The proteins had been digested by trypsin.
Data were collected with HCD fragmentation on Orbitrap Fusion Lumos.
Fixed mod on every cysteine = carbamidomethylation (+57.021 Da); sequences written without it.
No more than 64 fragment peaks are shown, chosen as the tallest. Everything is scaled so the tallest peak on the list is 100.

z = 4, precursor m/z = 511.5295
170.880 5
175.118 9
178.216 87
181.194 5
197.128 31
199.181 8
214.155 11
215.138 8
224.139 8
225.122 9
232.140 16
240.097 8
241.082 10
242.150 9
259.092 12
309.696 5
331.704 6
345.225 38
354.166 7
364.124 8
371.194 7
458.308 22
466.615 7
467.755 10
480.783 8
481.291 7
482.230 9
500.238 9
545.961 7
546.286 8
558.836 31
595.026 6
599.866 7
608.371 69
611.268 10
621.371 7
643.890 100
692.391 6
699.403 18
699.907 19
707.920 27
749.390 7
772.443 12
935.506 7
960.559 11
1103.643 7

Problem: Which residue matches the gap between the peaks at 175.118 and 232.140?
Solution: Observed difference: 57.022. Matching residue: glycine (G). Residue mass: 57.021.

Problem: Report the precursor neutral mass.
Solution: With 1.00728 as the proton mass, (m/z − 1.00728) × 4 = 2042.089 Da.

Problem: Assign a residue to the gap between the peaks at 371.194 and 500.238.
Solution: Gap of 129.044 observed, consistent with residue mass 129.043 for glutamate (E).

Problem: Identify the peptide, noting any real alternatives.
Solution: QLEEEQAVRPK(+114.04)YLLGR (almost certain, 99%)

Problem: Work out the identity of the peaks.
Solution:
* 175.118 = y1
* 214.155 = a2
* 224.139 = b2-H2O
* 225.122 = b2-NH3
* 232.140 = y2
* 241.082 = int. EE-H2O
* 242.150 = b2
* 259.092 = int. EE
* 345.225 = y3
* 354.166 = b3-NH3
* 371.194 = b3
* 458.308 = y4
* 480.783 = y7 2+
* 482.230 = b4-H2O
* 500.238 = b4
* 558.836 = y8 2+
* 599.866 = y9-NH3 2+
* 608.371 = y9 2+
* 611.268 = b5-H2O
* 621.371 = y5
* 643.890 = y10 2+
* 699.403 = y11-NH3 2+
* 699.907 = y11-NH3 2+ iso1
* 707.920 = y11 2+
* 772.443 = y12 2+
* 960.559 = y7

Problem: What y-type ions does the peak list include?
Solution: y1, y2, y3, y4, y5, y7, y8, y9, y10, y11 and y12.

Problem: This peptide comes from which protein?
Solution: G2/mitotic-specific cyclin-B1 (CCNB1, P14635), residues 180 to 195.

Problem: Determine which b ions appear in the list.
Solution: b2, b3 and b4.